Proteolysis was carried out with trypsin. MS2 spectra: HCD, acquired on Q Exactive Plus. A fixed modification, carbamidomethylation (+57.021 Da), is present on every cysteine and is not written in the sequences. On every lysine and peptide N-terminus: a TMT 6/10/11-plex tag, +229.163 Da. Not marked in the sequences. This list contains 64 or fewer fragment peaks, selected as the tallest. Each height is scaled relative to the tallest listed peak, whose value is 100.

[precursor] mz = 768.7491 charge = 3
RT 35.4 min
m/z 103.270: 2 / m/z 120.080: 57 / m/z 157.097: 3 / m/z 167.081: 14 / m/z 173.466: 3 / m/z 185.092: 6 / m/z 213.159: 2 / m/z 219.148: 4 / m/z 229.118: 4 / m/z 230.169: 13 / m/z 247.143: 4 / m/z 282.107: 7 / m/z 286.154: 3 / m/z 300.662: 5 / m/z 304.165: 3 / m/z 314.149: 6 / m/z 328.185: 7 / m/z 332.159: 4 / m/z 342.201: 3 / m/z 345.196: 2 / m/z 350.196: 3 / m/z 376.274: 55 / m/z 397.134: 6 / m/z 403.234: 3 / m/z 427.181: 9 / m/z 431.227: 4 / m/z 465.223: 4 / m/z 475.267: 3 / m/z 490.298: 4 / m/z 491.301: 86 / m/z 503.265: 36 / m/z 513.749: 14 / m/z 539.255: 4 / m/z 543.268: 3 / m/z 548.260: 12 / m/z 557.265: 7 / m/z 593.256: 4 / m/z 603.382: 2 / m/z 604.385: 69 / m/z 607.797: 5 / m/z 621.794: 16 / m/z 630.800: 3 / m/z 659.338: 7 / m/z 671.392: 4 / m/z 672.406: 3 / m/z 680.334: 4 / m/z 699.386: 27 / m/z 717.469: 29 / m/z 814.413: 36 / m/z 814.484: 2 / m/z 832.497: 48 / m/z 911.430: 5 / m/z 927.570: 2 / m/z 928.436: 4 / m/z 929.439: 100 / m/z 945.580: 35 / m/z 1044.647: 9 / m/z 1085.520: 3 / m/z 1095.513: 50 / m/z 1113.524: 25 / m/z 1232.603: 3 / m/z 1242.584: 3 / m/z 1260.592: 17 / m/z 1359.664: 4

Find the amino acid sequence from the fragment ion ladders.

The 3+ precursor at m/z 768.7491 corresponds to a neutral mass of 2303.225 Da.

Take water plus a proton (19.018) as the start and read the y series from the C-terminus:
y1 376.274: +357.256 = K(+229.16)
y2 491.301: +115.027 = D
y3 604.385: +113.084 = L/I
y4 717.469: +113.084 = L/I
y5 832.497: +115.028 = D
y6 945.580: +113.083 = L/I
y7 1044.647: +99.067 = V
From: last y ion; to: whole peptide (MH+); difference: 1259.59 = an open gap

Take a proton (1.007) as the start and read the b series from the N-terminus:
b1 345.196: +344.189 = D with the terminal +229.16
b3 503.265: +158.069 = a gap that fits A + S, or G + T (order open)
b5 699.386: +196.121 = a gap that fits P + V (order open)
b6 814.413: +115.027 = D
b7 929.439: +115.026 = D
b9 1113.524: +184.085 = a gap that fits P + S (order open)
b10 1260.592: +147.068 = F
b11 1359.664: +99.072 = V

Partial sequence: D(158.069 Da)(196.121 Da)DD(184.085 Da)FVLDLLDK. Mass does not tell L from I, so L stands for either.

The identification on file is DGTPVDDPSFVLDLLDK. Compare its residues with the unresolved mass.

Gap 158.069 -> GT (158.069)
Gap 196.121 -> PV (196.121)
Gap 184.085 -> PS (184.085)
Calculated mass 2303.230 Da; observed 2303.225 Da.

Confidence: 99%
Labelled peaks:
120.08 imm F
157.10 PS-CO internal
167.08 PS-H2O internal
185.09 PS internal
213.16 VL internal
219.15 FV-CO internal
229.12 LD internal
230.17 tag ion
247.14 FV internal
314.15 PSF-H2O internal
328.19 VLD internal
332.16 PSF internal
342.20 LDL internal
345.20 b1+
376.27 y1+
427.18 PVDD internal
431.23 PSFV internal
475.27 a3+
491.30 y2+
503.27 b3+
604.39 y3+
659.34 PSFVLD internal
671.39 a5+
699.39 b5+
717.47 y4+
814.41 b6+
814.48 y5-H2O+
832.50 y5+
911.43 b7-H2O+
927.57 y6-H2O+
929.44 b7+
945.58 y6+
1044.65 y7+
1095.51 b9-H2O+
1113.52 b9+
1232.60 a10+
1242.58 b10-H2O+
1260.59 b10+
1359.66 b11+